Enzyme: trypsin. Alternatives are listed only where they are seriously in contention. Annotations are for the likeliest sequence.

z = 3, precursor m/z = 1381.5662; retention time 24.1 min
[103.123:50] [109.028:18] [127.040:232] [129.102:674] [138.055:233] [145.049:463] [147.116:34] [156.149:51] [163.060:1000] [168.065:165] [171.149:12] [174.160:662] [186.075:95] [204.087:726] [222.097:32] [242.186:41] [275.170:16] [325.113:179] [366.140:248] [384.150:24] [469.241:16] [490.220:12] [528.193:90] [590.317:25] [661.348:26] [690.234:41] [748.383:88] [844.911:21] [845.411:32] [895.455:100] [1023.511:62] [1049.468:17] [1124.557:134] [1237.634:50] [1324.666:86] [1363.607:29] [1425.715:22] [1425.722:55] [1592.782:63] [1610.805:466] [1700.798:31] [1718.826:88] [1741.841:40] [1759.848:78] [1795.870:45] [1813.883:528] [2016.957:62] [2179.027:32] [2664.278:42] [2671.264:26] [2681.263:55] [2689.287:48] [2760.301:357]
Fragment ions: [(129.102, "y1-H2O"), (138.055, "HexNAc fragment"), (147.116, "y1"), (168.065, "HexNAc-2H2O"), (186.075, "HexNAc-H2O"), (204.087, "HexNAc"), (275.170, "y2"), (366.140, "HexHexNAc"), (469.241, "b5-H2O"), (528.193, "Hex2HexNAc"), (590.317, "y5"), (661.348, "y6"), (748.383, "y7"), (845.411, "b8-H2O"), (895.455, "y8"), (1023.511, "y9"), (1124.557, "y10"), (1237.634, "y11"), (1324.666, "y12"), (1425.722, "y13"), (1610.805, "Y0"), (1813.883, "Y1"), (2016.957, "Y2"), (2179.027, "Y3")]
Match: NATSLTQFSADSLQK carrying about 2530 Da of N-glycan of unsettled composition, taking the precursor as the M+2 isotope peak
Confidence: fairly high
Not ruled out: nothing close
Neutral mass: 4141.677 Da